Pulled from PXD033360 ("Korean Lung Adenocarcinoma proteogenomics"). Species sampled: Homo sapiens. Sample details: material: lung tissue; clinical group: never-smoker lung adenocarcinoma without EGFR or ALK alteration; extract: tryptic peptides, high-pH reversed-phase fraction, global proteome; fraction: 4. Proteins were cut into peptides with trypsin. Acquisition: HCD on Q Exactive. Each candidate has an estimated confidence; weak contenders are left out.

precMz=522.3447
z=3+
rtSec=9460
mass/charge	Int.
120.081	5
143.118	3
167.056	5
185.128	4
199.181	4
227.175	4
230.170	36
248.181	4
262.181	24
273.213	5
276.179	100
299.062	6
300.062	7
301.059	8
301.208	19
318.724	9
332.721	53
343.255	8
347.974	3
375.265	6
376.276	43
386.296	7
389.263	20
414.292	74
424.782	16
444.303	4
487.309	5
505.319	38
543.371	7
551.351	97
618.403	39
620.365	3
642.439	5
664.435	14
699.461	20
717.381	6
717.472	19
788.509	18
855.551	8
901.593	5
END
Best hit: (+229.16)-ALHLLAVLEK(+229.16) (99%)
Mods: a TMT 6/10/11-plex tag on the N-terminus and a TMT 6/10/11-plex tag on K10; Formula: C68[13C]8H131N15[15N]2O17; Monoisotopic mass: 1564.0118 Da; Precursor error: +0.3 ppm; Matched intensity: 84%; Protein match: CCR4-NOT transcription complex subunit 10 (CNOT10, Q9H9A5); Position in protein: 168-177; Protein's organism: Homo sapiens; Measured neutral mass: 1564.012 Da; Order not shown by the fragments: none
Peak assignments:
* 185.128 = internal LA
* 199.181 = internal LL-28
* 227.175 = internal LL
* 230.170 = intact tag
* 273.213 = a1
* 276.179 = b3^2+
* 301.208 = b1
* 332.721 = b4^2+
* 376.276 = y1
* 386.296 = a2
* 389.263 = b5^2+
* 414.292 = b2
* 424.782 = b6^2+
* 487.309 = y2-18
* 505.319 = y2
* 551.351 = b3
* 618.403 = y3
* 664.435 = b4
* 699.461 = y4-18
* 717.472 = y4
* 788.509 = y5
* 901.593 = y6